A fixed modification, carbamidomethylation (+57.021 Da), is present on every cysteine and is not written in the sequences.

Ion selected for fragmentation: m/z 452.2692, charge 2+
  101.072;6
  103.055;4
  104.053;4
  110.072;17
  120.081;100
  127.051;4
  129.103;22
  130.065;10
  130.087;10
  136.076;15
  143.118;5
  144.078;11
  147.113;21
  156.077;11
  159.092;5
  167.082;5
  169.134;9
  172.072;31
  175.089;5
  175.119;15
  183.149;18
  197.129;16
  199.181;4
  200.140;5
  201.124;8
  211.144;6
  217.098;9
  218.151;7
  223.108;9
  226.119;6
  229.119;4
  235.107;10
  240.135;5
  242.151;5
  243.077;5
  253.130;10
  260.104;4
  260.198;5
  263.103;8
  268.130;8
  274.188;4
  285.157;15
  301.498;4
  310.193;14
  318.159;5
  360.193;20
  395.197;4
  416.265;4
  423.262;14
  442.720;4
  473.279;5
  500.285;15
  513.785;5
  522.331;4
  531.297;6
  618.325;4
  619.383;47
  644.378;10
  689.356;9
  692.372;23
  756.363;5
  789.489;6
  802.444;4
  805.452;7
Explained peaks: 147.11 [y1 +K] | 260.20 [y2 +L] | 423.26 [y3 +Y] | 522.33 [y4 +V] | 619.38 [y5 +P] | 310.19 [y5²⁺] | 789.49 [y7 +GL] | 172.07 [b2 +NG] | 285.16 [b3 +L] | 129.10 [y1-H2O] | 130.09 [y1-NH3] | 268.13 [b3-NH3] | 144.08 [a2] | 360.19 [int. PVY] | 473.28 [int. LPVY] | 136.08 [Y immonium]
Best match: NGLPVYLK (prob. 0.50); NGIPVYLK (prob. 0.50)
Measured neutral mass: 902.524 Da

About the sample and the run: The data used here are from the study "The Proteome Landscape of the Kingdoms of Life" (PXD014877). The sample: organism: Gallus gallus; fraction: high-pH fraction 7. Enzyme used for proteolysis: trypsin. Fragmentation: HCD; instrument: Q Exactive.